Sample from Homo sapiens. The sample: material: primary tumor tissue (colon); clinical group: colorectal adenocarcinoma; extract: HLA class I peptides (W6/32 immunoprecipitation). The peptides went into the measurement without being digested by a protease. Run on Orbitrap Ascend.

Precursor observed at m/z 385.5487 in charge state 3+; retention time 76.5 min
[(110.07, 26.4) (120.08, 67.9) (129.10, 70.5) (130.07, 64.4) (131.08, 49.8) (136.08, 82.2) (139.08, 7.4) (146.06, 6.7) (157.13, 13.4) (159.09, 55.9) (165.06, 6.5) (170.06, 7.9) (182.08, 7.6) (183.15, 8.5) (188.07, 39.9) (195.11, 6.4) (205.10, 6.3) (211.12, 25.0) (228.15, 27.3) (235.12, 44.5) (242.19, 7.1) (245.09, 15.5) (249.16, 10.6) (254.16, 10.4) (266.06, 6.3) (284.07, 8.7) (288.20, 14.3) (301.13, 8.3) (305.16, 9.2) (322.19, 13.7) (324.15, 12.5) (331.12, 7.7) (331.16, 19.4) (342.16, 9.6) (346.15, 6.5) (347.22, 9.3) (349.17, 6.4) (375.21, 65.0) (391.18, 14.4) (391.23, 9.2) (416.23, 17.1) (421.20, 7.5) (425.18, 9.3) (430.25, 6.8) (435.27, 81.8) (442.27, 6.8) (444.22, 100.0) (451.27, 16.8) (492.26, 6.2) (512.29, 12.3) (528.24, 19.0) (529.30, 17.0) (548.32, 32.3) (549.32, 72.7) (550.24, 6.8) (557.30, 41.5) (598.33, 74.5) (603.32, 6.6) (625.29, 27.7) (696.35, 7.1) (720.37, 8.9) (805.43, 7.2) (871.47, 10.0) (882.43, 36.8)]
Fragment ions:
b4 444.22
Imm-Y 136.08
y3 435.27
y4 598.33
Imm-F 120.08
b5 557.30
b2 228.15
b2-17 211.12
a4 416.23
y2 322.19
y2-17 305.16
b6 720.37
Top hit: ARSELYLRF, 0.99
Elemental formula: C53H83N15O14; Theoretical neutral mass: 1153.6244 Da; Share of listed intensity explained: 36%; Bond coverage: 5 of 8; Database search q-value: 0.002; Organism: Homo sapiens; Observed mass: 1153.624 Da; Order not shown by the fragments: A1-R2, S3-E4, R8-F9